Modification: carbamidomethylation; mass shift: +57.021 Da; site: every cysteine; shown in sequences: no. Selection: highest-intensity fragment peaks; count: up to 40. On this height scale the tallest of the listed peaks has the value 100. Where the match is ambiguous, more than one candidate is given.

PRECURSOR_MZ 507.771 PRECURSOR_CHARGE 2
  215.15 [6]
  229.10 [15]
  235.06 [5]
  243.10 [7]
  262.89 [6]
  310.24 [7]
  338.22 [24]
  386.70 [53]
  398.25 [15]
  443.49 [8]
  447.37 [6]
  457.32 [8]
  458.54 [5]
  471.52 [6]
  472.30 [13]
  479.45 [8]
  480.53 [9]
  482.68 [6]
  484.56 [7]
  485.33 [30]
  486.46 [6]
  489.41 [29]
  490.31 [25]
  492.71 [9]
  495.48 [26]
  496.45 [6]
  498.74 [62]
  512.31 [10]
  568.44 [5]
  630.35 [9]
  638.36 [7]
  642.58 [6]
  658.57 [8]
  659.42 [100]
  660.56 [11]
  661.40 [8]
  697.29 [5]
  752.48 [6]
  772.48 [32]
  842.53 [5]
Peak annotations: 215.15 -> a2 | 243.10 -> b2 | 338.22 -> b3-H2O | 386.70 -> y6++ | 398.25 -> y3 | 443.49 -> y7++ | 485.33 -> b4-H2O | 486.46 -> b4-H2O iso1 | 498.74 -> parent-H2O++ | 512.31 -> y4 | 659.42 -> y5 | 660.56 -> y5 iso1 | 772.48 -> y6 | 842.53 -> b7-H2O
What it could be:
1) EIIFNNEK[Label:13C(6)15N(2)] | 0.99
Elemental formula: C39[13C]6H71N9[15N]2O15 | Calculated monoisotopic mass: 1013.5273 Da | Matched intensity: 59% | Backbone bonds with an ion: 5 of 7 | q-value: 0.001 | Organism: Staphylococcus aureus | Neutral mass: 1013.527 Da

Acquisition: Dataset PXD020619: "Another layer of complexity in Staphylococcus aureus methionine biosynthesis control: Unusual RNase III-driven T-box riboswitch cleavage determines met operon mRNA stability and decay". The sample was sourced from Staphylococcus aureus subsp. aureus str. Newman. Digest: trypsin. Frag. method: CID. Expect fragment mass errors of up to 0.5 m/z.